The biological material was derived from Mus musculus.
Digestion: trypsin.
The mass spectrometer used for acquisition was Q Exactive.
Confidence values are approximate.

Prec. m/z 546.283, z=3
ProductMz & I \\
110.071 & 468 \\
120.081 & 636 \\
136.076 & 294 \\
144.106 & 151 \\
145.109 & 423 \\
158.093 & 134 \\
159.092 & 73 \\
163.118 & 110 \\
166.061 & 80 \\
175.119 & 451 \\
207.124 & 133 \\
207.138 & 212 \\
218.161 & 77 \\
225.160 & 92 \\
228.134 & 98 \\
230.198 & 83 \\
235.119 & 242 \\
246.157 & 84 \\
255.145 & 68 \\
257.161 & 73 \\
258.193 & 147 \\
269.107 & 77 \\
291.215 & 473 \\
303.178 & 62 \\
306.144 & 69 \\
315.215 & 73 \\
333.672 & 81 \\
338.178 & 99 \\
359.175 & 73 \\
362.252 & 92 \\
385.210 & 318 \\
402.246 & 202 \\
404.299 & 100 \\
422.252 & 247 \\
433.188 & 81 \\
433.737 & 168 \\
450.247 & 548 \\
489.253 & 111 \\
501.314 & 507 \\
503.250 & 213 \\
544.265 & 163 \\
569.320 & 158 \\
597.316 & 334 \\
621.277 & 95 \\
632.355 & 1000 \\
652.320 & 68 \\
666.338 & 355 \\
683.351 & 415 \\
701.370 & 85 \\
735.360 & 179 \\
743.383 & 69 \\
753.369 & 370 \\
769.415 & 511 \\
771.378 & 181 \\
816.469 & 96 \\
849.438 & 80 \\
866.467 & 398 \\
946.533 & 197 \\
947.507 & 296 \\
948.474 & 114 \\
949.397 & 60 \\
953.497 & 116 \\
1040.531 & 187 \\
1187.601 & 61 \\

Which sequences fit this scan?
{"(+144.10)-TGFFSSPHMVQVR": "99%"}

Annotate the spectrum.
* 110.071 = imm. H
* 120.081 = imm. F
* 145.109 = intact tag
* 158.093 = y1-NH3
* 175.119 = y1
* 207.124 = internal-PH-CO
* 218.161 = a1
* 228.134 = internal-VQ
* 235.119 = internal-PH
* 246.157 = b1
* 257.161 = y2-NH3
* 269.107 = internal-HM
* 303.178 = b2
* 359.175 = internal-MVQ
* 385.210 = y6 2+
* 402.246 = y3
* 422.252 = a3
* 433.737 = y7 2+
* 450.247 = b3
* 501.314 = y4
* 503.250 = b8 2+
* 569.320 = a4
* 597.316 = b4
* 632.355 = y5
* 666.338 = b5-H2O
* 743.383 = a6
* 753.369 = b6-H2O
* 769.415 = y6
* 771.378 = b6
* 849.438 = y7-NH3
* 866.467 = y7
* 953.497 = y8
* 1040.531 = y9
* 1187.601 = y10

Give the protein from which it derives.
Folylpolyglutamate synthase, mitochondrial (Fpgs, P48760), residues 125 to 137.

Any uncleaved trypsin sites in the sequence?
None present.

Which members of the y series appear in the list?
y1, y3, y4, y5, y6, y7, y8, y9 and y10.

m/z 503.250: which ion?
The peak at m/z 503.250 is the ion b8 2+, which here means the first 8 residues (TGFFSSPH), charge 2+.